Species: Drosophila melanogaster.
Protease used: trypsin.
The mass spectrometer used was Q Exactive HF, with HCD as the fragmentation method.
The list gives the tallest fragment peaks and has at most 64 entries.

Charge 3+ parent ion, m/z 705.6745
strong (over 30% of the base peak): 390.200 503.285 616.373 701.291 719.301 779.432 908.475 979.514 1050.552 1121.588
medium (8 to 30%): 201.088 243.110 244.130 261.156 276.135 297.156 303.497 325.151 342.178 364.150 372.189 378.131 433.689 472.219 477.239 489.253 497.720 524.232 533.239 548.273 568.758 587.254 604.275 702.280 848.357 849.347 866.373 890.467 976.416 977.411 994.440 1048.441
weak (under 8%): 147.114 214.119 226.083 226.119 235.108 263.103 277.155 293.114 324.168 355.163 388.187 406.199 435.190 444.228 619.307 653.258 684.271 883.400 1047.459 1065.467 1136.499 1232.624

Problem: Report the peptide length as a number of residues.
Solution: 18 residues in total.

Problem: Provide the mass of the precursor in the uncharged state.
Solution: Applying (m/z − 1.00728) × 3 yields 2114.002 Da.

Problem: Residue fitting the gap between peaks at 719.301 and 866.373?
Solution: The step is 147.072; phenylalanine (F) has residue mass 147.068 and matches it.

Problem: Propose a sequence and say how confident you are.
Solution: QNVFDDFQAAAEYLIENK - 0.99

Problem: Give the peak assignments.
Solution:
y1 147.114
y2 261.156
y3 390.200
y4 503.285
y5 616.373
y6 779.432
y7 908.475
y8 979.514
y9 1050.552
y10 1121.588
b2 243.110
b3 342.178
b5 604.275
b6 719.301
b7 866.373
b8 994.440
b9 1065.467
b10 1136.499
y2-NH3 244.130
y3-H2O 372.189
y7-H2O 890.467
y11-NH3 1232.624
b2-NH3 226.083
b3-H2O 324.168
b3-NH3 325.151
b4-NH3 472.219
b5-NH3 587.254
b6-H2O 701.291
b6-NH3 702.280
b7-H2O 848.357
b7-NH3 849.347
b8-H2O 976.416
b8-NH3 977.411
b9-H2O 1047.459
b9-NH3 1048.441
internal AE 201.088
internal NV 214.119
internal FD-CO 235.108
internal FD 263.103
internal FQ 276.135
internal YL 277.155
internal EY 293.114
internal AEY 364.150
internal FDD 378.131
internal EYL-H2O 388.187
internal EYL 406.199
internal AAEY 435.190
internal AEYL 477.239

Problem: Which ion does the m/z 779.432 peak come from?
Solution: The ion y6 gives the peak at m/z 779.432; it corresponds to the last 6 residues (YLIENK), charge 1+.

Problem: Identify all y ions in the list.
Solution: y1, y2, y3, y4, y5, y6, y7, y8, y9 and y10.

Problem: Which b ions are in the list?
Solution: b2, b3, b5, b6, b7, b8, b9 and b10.